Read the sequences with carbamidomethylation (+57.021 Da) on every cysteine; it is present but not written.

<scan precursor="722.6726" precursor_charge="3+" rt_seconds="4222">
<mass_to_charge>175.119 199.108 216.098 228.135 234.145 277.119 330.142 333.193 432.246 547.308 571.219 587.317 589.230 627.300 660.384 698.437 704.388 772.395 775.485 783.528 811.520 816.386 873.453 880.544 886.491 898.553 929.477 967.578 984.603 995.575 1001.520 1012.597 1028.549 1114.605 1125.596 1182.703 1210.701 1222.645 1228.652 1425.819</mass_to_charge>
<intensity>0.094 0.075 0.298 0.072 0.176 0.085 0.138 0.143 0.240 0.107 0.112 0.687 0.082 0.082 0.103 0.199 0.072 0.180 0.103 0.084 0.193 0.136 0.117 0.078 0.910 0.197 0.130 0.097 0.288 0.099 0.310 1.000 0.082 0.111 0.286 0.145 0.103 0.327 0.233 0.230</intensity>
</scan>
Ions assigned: {"175.119": "y1+ +R", "587.317": "y5+", "816.386": "y7+ +ND", "929.477": "y8+ +L", "1028.549": "y9+ +V", "1125.596": "y10+ +P", "1222.645": "y11+ +P", "589.230": "int(PTCET)"}
Top hit: EEPTCETPPPVLNDPTVDR
Estimated confidence: highly likely, 90%
Modified residues: only the fixed ones
Precursor error: +0.6 ppm
Bond coverage: 7 of 18
From protein: Uncharacterized protein (g.34836, A0A1B6EXP5)
Residues: 156-174
Order taken from the database: E1-P8, N13-D14, P15-D18
Apparently also in the isolation window: SQNLDPELSEALK (2+, m/z 722.37): b2+ 216.098, b3+ 330.142, y5+ 547.308, y8+ 886.491, y9+ 1001.520, y10+ 1114.605, y11+ 1228.652

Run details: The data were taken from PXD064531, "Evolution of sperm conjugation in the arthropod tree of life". Conditions of this sample: organism: Cuerna striata; material: spermatostyles (pooled from several males); extract: SDS-PAGE gel slice, in-gel tryptic digest; fraction: gel slice 3. Proteolysis: trypsin. Acquisition instrument: Orbitrap Fusion Lumos.